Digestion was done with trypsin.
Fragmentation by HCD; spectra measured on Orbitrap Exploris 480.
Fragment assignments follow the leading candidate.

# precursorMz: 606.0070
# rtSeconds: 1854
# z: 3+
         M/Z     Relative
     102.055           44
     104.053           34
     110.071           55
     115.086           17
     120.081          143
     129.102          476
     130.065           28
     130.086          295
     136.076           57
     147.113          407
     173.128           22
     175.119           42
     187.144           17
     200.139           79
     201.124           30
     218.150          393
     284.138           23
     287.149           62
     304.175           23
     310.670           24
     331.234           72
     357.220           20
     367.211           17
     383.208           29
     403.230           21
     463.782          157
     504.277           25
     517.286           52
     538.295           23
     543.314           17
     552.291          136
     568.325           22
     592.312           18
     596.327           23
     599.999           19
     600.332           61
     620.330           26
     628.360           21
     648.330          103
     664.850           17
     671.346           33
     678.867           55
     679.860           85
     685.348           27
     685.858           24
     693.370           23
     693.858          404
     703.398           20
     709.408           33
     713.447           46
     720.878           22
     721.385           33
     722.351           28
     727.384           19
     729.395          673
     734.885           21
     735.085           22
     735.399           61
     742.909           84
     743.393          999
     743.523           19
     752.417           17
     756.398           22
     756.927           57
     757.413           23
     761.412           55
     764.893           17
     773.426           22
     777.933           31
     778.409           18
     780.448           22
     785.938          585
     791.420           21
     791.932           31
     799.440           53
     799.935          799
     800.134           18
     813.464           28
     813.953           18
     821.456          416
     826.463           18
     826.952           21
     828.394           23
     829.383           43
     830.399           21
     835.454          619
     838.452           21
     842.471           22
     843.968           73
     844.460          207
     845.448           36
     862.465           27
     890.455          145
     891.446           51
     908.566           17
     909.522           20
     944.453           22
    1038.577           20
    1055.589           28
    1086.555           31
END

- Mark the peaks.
  m/z 147.113: y1
m/z 218.150: y2
m/z 331.234: y3
m/z 357.220: y6²⁺
m/z 463.782: y8²⁺
m/z 1055.589: y9
m/z 756.927: y13²⁺
m/z 304.175: b2
m/z 517.286: b4
m/z 648.330: b5
m/z 761.412: b6
m/z 890.455: b7
m/z 552.291: b9²⁺
m/z 693.858: b11²⁺
m/z 743.393: b12²⁺
m/z 799.935: b13²⁺
m/z 835.454: b14²⁺
m/z 129.102: y1-H2O
m/z 130.086: y1-NH3
m/z 200.139: y2-H2O
m/z 201.124: y2-NH3
m/z 909.522: y8-NH3
m/z 1038.577: y9-NH3
m/z 287.149: b2-NH3
m/z 1086.555: b9-NH3
m/z 685.348: b11-NH3²⁺
m/z 734.885: b12-NH3²⁺
m/z 791.420: b13-NH3²⁺
m/z 620.330: a5
m/z 862.465: a7
m/z 599.999: p-H2O³⁺
m/z 600.332: p-NH3³⁺
m/z 284.138: int PW
m/z 383.208: int PWV
m/z 102.055: Imm-E
m/z 104.053: Imm-M
m/z 120.081: Imm-F

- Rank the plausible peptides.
  FRVNMLEGRPWVIAK - 0.99

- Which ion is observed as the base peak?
  Ion b12²⁺ is the peak at m/z 743.393: the first 12 residues (FRVNMLEGRPWV), charge 2+.

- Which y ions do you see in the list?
  y1, y2, y3, y6, y8, y9 and y13.

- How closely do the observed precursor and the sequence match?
  The expected m/z is 606.0065, making the error +0.8 ppm.